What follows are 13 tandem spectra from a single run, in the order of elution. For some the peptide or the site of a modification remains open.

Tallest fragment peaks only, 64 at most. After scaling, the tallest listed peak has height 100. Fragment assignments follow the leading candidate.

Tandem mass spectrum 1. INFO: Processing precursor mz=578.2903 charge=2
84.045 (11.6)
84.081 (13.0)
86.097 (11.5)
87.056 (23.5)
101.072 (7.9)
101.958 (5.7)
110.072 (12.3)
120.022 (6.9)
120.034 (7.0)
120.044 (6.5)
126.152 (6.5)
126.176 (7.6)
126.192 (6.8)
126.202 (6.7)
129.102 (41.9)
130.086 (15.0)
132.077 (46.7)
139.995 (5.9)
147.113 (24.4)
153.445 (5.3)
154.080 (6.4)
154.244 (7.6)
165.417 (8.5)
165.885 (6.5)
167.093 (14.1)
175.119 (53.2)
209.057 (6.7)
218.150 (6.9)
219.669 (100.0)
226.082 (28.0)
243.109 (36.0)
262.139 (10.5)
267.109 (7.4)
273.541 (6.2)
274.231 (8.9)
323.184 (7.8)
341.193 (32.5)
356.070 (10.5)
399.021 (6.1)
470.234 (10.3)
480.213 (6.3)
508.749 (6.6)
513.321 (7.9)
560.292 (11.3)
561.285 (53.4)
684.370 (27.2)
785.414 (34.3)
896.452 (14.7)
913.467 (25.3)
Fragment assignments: y1 +K (147.11) | y2 +H(cam) (341.19) | y3 +E (470.23) | y5 +TI (684.37) | y6 +T (785.41) | y7 +Q (913.47) | b2 +NQ (243.11) | y1-H2O (129.10) | y1-NH3 (130.09) | y2-H2O (323.18) | y7-NH3 (896.45) | b2-NH3 (226.08) | a1 (87.06) | imm. E-H2O (84.05) | imm. K-NH3 (84.08) | imm. L/I (86.10) | imm. Q (101.07) | imm. H (110.07)
Call: NQQTTIEH(cam)K
How sure: 75%
Not ruled out: something else (25%)
Neutral mass: 1154.566 Da

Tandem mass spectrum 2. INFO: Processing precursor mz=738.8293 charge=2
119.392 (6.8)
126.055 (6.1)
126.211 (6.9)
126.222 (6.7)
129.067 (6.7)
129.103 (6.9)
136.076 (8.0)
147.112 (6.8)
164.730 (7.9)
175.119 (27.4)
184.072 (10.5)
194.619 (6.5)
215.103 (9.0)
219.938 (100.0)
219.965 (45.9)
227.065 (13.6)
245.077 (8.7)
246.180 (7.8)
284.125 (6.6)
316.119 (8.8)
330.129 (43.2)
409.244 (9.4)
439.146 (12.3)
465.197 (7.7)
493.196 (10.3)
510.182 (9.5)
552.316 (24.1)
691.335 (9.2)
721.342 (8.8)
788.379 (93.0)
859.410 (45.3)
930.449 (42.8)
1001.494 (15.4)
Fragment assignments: y1 +K (147.11) | y6 (691.34) | y7 +P (788.38) | y8 +A (859.41) | y9 +A (930.45) | y10 +A (1001.49) | b2 +ED (245.08) | y1-H2O (129.10) | b2-H2O (227.07) | int AEE (330.13)
Call: EDETAAAPSQAEEK at M+1
How sure: 99%
Chemical formula: C59H94N16O28 | Monoisotopic mass: 1474.6423 Da | Neutral mass: 1475.644 Da (M+1 peak)

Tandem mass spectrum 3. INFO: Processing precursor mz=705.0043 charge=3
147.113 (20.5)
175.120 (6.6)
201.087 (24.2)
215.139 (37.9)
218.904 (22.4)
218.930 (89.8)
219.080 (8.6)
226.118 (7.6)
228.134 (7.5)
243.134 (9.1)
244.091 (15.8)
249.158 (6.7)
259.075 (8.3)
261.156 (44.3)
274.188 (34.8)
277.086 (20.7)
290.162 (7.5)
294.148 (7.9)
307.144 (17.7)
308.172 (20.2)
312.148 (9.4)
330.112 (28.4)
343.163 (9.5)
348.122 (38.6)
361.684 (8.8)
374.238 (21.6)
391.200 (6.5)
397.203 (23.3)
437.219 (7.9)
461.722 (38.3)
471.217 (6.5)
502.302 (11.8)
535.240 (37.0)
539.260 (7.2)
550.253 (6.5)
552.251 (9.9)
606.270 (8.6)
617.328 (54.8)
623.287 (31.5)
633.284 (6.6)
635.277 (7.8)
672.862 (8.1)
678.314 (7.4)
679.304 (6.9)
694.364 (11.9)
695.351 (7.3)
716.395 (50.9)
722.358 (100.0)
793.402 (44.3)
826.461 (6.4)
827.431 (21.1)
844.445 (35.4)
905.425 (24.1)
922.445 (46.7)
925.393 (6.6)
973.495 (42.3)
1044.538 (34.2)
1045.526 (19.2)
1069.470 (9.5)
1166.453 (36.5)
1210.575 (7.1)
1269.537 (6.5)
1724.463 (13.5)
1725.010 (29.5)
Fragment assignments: y1 +K (147.11) | y2 +N (261.16) | y3 +L (374.24) | y4 +Q (502.30) | y5 +D (617.33) | y6 +V (716.40) | y7 +Q (844.45) | y8 +E (973.50) | y9 +A (1044.54) | b3 +(cam)-KHN (437.22) | b4 +D (552.25) | b5 +A (623.29) | b5^2 (312.15) | b6 +V (722.36) | b6^2 (361.68) | b7 +A (793.40) | b7^2 (397.20) | b8 +E (922.45) | b8^2 (461.72) | b9 +M(ox) (1069.47) | b9^2 (535.24) | b11 +AE (1269.54) | b11^2 (635.28) | y7-NH3 (827.43) | b5-NH3 (606.27) | b8-NH3 (905.43) | a6 (694.36) | int AE (201.09) | int M(ox)A (219.08) | int QV (228.13) | int DQ (244.09) | int EM(ox)-H2O (259.08) | int EM(ox) (277.09) | int AEM(ox)-H2O (330.11) | int QVD (343.16) | int AEM(ox) (348.12) | int QVDQ (471.22)
Call: (cam)-KHNDAVAEM(ox)AEQVDQLNK
How sure: 50%
Not ruled out: K(cam)HNDAVAEM(ox)AEQVDQLNK (15%); KH(cam)NDAVAEM(ox)AEQVDQLNK (5%); something else (30%)
The site of the modification is ambiguous.
Neutral mass: 2111.991 Da

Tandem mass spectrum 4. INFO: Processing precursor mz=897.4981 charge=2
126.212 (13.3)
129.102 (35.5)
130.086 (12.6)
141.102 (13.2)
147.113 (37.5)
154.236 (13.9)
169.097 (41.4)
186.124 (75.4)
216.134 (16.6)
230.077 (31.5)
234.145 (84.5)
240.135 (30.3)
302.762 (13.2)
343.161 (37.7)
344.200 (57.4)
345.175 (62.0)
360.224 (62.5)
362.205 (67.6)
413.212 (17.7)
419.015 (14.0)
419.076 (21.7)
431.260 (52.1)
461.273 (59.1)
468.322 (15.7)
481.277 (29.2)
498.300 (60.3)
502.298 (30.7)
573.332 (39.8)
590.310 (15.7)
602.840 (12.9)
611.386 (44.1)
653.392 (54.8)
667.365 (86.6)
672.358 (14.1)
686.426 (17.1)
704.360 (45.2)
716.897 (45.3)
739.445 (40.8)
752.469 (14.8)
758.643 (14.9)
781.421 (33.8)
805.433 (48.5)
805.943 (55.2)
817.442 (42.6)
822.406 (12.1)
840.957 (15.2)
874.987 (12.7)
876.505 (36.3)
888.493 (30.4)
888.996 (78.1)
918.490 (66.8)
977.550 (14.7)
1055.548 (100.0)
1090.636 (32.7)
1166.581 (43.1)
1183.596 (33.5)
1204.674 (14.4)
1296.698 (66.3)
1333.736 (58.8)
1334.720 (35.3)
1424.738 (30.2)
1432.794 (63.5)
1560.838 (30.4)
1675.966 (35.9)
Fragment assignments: y1 +K (147.11) | y2 +S (234.15) | y3 +Q (362.21) | y4 +V (461.27) | y5 +E (590.31) | y6 +N (704.36) | y7 +L (817.44) | y8 +T (918.49) | y9 +H (1055.55) | y10 +Q (1183.60) | y11 +L (1296.70) | y12 +Q (1424.74) | y13^2 +K(cam) (805.43) | y14^2 +A (840.96) | b4 (498.30) | b5 +L (611.39) | b6 +Q (739.45) | b7 +H (876.51) | b8 +T (977.55) | b9 +L (1090.64) | b10 +N (1204.67) | b10^2 (602.84) | b11 +E (1333.74) | b11^2 (667.37) | b12 +V (1432.79) | b12^2 (716.90) | b13 +Q (1560.84) | y1-H2O (129.10) | y1-NH3 (130.09) | y2-H2O (216.13) | y3-H2O (344.20) | y3-NH3 (345.18) | y10-NH3 (1166.58) | b4-NH3 (481.28) | precursor-H2O^2 (888.49) | precursor-NH3^2 (889.00) | int NEV (343.16)
Call: IAK(cam)QLQHTLNEVQSK
How sure: 90%
Chemical formula: C77H132N24O25 | Monoisotopic mass: 1792.9795 Da | Neutral mass: 1792.982 Da

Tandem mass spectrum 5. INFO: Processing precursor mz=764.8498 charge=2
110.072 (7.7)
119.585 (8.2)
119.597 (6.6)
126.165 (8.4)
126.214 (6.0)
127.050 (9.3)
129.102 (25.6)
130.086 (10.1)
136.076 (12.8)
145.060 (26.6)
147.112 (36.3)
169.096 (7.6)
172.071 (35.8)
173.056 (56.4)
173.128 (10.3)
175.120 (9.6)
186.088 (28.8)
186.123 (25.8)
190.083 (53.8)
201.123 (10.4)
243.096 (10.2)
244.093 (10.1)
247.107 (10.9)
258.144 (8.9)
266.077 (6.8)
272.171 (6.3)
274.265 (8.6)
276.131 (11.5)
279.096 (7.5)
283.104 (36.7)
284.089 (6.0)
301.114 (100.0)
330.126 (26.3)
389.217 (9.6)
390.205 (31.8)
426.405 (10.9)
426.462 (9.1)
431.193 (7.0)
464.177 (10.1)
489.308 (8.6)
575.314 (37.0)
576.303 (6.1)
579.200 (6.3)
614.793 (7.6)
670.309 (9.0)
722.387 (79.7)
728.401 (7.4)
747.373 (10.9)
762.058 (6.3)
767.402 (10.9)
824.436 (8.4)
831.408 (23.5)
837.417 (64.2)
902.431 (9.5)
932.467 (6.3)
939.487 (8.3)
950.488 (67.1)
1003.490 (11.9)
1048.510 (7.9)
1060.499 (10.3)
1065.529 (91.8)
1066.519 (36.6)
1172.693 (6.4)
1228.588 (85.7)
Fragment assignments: y1 +K (147.11) | y3 +NE (390.21) | y4 +K(cam) (575.31) | y5 +F (722.39) | y6 +D (837.42) | y7 +L (950.49) | y8 +D (1065.53) | y9 +Y (1228.59) | y9^2 (614.79) | b2 +DG (173.06) | b3 +Q (301.11) | b4 +Y (464.18) | b5 +D (579.20) | y1-H2O (129.10) | y1-NH3 (130.09) | y2-H2O (258.14) | y7-H2O (932.47) | y8-NH3 (1048.51) | y10-NH3^2 (670.31) | b3-H2O (283.10) | b3-NH3 (284.09) | a2 (145.06) | int GQ (186.09) | int NE (244.09) | int YD (279.10) | imm. Y (136.08)
Call: DGQYDLDFK(cam)NEK
How sure: 75%
Not ruled out: something else (25%)
Neutral mass: 1527.685 Da

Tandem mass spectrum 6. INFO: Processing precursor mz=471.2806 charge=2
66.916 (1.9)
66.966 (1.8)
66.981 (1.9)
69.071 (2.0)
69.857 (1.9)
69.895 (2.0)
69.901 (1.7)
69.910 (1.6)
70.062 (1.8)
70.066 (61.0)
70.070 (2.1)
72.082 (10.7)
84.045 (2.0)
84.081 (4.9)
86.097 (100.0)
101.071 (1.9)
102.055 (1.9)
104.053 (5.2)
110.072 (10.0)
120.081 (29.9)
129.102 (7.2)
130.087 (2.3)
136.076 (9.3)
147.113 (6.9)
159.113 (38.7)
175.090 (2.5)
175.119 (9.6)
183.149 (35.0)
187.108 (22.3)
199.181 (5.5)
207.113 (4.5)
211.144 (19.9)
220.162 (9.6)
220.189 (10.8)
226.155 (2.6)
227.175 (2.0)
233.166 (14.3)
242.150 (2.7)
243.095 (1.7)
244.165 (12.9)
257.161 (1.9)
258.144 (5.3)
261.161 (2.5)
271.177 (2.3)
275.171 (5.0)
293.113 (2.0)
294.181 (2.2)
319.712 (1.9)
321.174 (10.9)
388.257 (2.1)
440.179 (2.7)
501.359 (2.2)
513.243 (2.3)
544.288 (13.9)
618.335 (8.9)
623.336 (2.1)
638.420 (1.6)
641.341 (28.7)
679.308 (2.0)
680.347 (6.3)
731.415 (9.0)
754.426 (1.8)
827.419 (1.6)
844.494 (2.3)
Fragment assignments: y1 +K (147.11) | y2 +P (244.17) | y5 +LC(cam)T (618.34) | y6 +I (731.42) | y7 +L (844.49) | b2 +PL (211.14) | y1-H2O (129.10) | y1-NH3 (130.09) | y2-H2O (226.16) | a2 (183.15) | int LI-CO (199.18) | int LI (227.18) | imm. P (70.07) | imm. K-NH3 (84.08) | imm. L/I (86.10)
Call: PLILC(cam)TPK
How sure: 65%
Not ruled out: something else (35%)
Neutral mass: 940.547 Da

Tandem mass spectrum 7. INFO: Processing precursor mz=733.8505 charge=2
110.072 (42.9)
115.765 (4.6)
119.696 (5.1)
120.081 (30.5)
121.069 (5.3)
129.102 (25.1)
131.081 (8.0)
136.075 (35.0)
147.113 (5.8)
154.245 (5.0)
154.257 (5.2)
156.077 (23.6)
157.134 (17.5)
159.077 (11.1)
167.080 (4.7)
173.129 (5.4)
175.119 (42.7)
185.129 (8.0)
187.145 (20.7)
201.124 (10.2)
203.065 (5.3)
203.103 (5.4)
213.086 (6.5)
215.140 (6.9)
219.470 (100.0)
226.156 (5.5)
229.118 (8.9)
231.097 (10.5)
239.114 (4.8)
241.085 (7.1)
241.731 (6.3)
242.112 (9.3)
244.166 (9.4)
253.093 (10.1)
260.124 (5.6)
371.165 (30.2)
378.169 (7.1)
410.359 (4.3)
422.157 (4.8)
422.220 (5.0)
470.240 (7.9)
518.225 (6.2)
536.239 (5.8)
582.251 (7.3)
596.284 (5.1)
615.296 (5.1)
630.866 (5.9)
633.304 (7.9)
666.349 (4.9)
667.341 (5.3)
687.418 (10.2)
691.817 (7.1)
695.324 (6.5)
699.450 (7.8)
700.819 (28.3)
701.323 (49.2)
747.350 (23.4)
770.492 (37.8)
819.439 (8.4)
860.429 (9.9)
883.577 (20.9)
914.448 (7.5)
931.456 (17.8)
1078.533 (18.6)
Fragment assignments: y1 +H (156.08) | y3 +NT (371.17) | y4 +V (470.24) | y5 +Y (633.30) | y6 +N (747.35) | y7 +I (860.43) | y8 +A (931.46) | y9 +F (1078.53) | b2 +SA (159.08) | b3 +T (260.12) | b5 +EF (536.24) | y2-H2O (239.11) | y5-H2O (615.30) | y8-NH3 (914.45) | b3-H2O (242.11) | b5-H2O (518.23) | a2 (131.08) | int TEF (378.17) | imm. H (110.07) | imm. F (120.08) | imm. Y (136.08)
Call: SATEFAINYVNTH
How sure: 99%
Chemical formula: C65H95N17O22 | Monoisotopic mass: 1465.6838 Da | Neutral mass: 1465.686 Da

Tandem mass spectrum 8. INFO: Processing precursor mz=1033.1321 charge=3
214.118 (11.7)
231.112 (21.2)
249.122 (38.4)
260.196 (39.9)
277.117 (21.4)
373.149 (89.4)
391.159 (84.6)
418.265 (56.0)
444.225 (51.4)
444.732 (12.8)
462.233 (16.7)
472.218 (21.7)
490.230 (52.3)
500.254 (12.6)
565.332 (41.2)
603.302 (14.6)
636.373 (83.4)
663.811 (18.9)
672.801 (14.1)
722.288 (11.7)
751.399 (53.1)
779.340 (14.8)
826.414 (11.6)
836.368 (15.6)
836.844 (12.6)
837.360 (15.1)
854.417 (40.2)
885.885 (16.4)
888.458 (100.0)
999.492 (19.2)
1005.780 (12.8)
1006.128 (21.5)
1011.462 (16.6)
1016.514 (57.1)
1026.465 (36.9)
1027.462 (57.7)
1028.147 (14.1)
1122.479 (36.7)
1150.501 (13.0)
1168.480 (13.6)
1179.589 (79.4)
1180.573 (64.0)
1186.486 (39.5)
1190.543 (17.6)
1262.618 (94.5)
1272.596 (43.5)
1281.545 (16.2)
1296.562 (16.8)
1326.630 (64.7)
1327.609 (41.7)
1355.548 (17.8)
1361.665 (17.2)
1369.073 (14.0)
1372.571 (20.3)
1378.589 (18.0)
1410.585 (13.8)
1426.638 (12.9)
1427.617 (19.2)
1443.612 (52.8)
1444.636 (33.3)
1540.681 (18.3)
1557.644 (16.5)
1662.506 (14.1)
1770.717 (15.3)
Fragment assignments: y2 +IK (260.20) | y4 +GT (418.27) | y5 +F (565.33) | y6 +A (636.37) | y7 +D (751.40) | y8 +H (888.46) | y8^2 (444.73) | y9 +Q (1016.51) | y10 +Y (1179.59) | y11 +M(ox) (1326.63) | y11^2 (663.81) | b2 +EF (277.12) | b3 +N (391.16) | b4 +V (490.23) | b7 +LNH (854.42) | b9 +GD (1026.47) | b10 +C(cam) (1186.49) | b11 +W (1372.57) | b12 +A (1443.61) | b13 +N (1557.64) | b13^2 (779.34) | b15^2 +NV (885.89) | y9-NH3 (999.49) | y9-NH3^2 (500.25) | y11-CH4SO (1262.62) | y17-NH3^2 (1027.46) | b3-H2O (373.15) | b4-H2O (472.22) | b10-H2O (1168.48) | b11-NH3 (1355.55) | b24-NH3^2 (1410.59) | a2 (249.12) | a4 (462.23) | a7 (826.41) | precursor-CH4SO^3 (1011.46) | int NV (214.12)
Call: EFNVLNHGDC(cam)WANNVM(ox)YQHDAFGTIK at M+1
How sure: 90%
Not ruled out: EFNVLNHGDC(cam)WANN(deam)VM(ox)YQHDAFGTIK (5%)
Either deamidation, or the instrument picked a heavier isotope.
Chemical formula: C136H194N38O42S2 | Monoisotopic mass: 3095.3654 Da | Neutral mass: 3096.374 Da (M+1 peak)

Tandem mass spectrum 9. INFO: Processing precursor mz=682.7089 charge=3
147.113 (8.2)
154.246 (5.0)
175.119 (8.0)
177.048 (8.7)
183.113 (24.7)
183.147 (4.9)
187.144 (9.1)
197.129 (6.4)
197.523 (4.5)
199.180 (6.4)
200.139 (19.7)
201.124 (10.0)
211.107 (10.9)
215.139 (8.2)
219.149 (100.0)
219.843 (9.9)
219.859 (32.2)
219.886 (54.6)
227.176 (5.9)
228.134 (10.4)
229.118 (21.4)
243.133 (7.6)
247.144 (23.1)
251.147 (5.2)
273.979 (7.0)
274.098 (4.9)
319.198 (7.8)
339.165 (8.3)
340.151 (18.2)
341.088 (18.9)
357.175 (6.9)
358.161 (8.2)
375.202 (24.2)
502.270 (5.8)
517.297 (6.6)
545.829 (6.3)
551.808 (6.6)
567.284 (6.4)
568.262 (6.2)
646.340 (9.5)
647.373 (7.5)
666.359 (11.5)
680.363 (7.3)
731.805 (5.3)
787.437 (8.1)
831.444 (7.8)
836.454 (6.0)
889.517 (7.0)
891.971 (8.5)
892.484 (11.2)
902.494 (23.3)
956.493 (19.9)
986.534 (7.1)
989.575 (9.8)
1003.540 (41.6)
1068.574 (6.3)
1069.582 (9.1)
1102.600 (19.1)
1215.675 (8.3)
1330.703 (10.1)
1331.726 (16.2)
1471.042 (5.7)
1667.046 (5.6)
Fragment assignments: y1 +K (147.11) | y4 +QLE (517.30) | y5 +E (646.34) | y7 +AK(cam) (902.49) | y8 +T (1003.54) | y8^2 (502.27) | y9 +V (1102.60) | y9^2 (551.81) | y14^2 (836.45) | b2 +FV (247.14) | b3 +Q (375.20) | y15-NH3^2 (891.97) | a2 (219.15) | int QVE-H2O (339.17) | int EID-H2O (340.15) | int QVE (357.18) | int EID (358.16)
Call: FVQVEIDLVTAK(cam)EQLEK
How sure: 75%
Not ruled out: something else (25%)
Neutral mass: 2045.105 Da

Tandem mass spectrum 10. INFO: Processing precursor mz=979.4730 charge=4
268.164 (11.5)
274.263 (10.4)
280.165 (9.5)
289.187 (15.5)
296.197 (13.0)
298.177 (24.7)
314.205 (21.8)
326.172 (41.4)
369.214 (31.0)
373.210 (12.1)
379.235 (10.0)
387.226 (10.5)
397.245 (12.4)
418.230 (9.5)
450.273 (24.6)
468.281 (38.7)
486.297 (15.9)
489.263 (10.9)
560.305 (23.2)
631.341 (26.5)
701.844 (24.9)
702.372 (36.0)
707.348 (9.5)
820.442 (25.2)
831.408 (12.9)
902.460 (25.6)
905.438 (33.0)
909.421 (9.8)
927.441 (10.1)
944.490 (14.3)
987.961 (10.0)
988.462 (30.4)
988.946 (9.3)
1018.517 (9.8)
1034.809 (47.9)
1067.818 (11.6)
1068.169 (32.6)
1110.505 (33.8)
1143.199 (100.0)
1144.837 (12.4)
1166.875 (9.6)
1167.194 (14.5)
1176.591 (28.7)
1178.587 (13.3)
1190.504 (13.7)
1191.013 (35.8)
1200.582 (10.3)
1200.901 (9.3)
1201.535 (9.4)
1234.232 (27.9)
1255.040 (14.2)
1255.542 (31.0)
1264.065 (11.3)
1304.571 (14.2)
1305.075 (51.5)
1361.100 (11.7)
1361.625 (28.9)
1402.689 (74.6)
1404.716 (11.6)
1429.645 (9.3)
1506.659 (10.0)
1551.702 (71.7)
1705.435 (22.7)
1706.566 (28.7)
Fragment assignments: y3 +AAK (289.19) | y4 +E (418.23) | y5 +A (489.26) | y6 +A (560.31) | y7 +A (631.34) | y8 +A (702.37) | y9 +E (831.41) | y10 +A (902.46) | y12 +FE (1178.59) | y19^2 (988.46) | y21^2 +PF (1110.51) | y22^2 +C(cam) (1190.50) | y23^2 +E (1255.04) | y24^2 +V (1304.57) | y25^2 +L (1361.10) | y26^2 +H (1429.65) | y28^2 +PF (1551.70) | y28^3 (1034.81) | y29^3 +V (1067.82) | y31^3 +PE (1143.20) | y32^3 +A (1166.88) | y34^3 +TT (1234.23) | b3 +VLT (314.21) | b5 +TA (486.30) | b3-H2O (296.20) | b4-H2O (397.25) | b5-H2O (468.28) | int PEV (326.17) | int LTTA (387.23) | int PEVPFH (707.35) | y22^2 13C (1191.01) | y23^2 13C (1255.54) | y24^2 13C (1305.08)
Call: VLTTAPEVPFHLVEC(cam)PFPRPC(cam)GDDFEAEAAAAEAAK at M+2
How sure: 99%
Chemical formula: C174H262N44O55S2 | Monoisotopic mass: 3911.8499 Da | Neutral mass: 3913.863 Da (M+2 peak)

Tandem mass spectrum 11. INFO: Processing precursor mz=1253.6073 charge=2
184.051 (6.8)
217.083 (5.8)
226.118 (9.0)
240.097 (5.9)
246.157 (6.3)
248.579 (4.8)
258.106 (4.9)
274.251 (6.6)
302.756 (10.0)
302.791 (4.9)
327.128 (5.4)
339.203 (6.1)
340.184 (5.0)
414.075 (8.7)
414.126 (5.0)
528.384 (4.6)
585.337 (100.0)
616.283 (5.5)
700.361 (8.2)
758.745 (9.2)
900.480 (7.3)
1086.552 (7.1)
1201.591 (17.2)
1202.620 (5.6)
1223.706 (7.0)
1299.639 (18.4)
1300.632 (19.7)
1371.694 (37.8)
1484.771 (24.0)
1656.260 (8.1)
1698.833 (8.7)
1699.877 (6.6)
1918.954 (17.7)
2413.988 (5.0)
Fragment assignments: y2 +AR (246.16) | y5 +PLE (585.34) | y6 +D (700.36) | y8 +TV (900.48) | y9 +W (1086.55) | y10 +D (1201.59) | y12 +GL (1371.69) | y13 +I (1484.77) | y17 (1918.95) | b2 +EQ (258.11) | b2-H2O (240.10) | b3-H2O (327.13) | int SE (217.08) | int PLE (340.18)
Call: EQSELGYDVIGLDWTVDPLEAR at M+1
How sure: 90%
Chemical formula: C111H169N27O39 | Monoisotopic mass: 2504.2071 Da | Neutral mass: 2505.200 Da (M+1 peak)

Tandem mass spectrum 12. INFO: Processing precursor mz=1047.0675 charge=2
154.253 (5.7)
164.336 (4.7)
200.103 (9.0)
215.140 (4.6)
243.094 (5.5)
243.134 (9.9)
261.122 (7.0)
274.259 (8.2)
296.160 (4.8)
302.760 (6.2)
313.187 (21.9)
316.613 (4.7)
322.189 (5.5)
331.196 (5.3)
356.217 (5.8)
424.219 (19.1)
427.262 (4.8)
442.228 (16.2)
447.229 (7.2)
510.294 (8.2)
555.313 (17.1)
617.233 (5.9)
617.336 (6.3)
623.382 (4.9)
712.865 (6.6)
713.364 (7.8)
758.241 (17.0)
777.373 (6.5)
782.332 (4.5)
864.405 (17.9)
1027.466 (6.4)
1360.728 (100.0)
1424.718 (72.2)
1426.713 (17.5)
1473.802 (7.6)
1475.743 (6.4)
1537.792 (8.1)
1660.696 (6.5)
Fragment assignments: y2 +FR (322.19) | y11 (1424.72) | y11^2 (712.87) | y12 +L (1537.79) | b2 +EL (243.13) | b4 +AQ (442.23) | b5 +L (555.31) | y11-CH4SO (1360.73) | y12-CH4SO (1473.80) | b3-H2O (296.16) | b4-H2O (424.22) | a2 (215.14) | int LAQ (313.19) | y11^2 13C (713.36)
Call: ELAQLLPM(ox)EENFLLLFR at M+1
How sure: 85%
Not ruled out: something else (15%)
Chemical formula: C97H154N22O27S | Monoisotopic mass: 2091.1074 Da | Neutral mass: 2092.120 Da (M+1 peak)

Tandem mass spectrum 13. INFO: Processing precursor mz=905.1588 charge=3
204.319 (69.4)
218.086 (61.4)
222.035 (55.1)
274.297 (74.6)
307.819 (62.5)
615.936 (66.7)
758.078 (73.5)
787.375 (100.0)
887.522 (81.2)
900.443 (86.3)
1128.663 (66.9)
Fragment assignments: y8 (887.52) | y10 +QL (1128.66) | b8 (900.44)
Call: DRDEISALTQQVEVQLNELTGILK at M+1
How sure: 60%
Not ruled out: something else (40%)
Neutral mass: 2712.455 Da (M+1 peak)

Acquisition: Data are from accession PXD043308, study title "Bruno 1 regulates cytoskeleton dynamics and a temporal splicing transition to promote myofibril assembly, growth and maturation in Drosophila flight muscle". Origin (species): Drosophila melanogaster. The study examines how the CELF family RNA-binding protein Bruno 1 (Bru1) controls myofibril assembly, growth and maturation and a developmental splicing transition in Drosophila indirect flight muscle. Whole-proteome label-free mass spectrometry compared control (w1118) and bru1 mutant (bru1M2) flight muscle at 72 h after puparium formation and in 1-day adults, with 4 biological replicates per genotype, alongside mRNA-Seq. Recorded for this sample: material: flight muscle. Digestion: trypsin. Mass spectrometer Q Exactive HF, fragmentation HCD.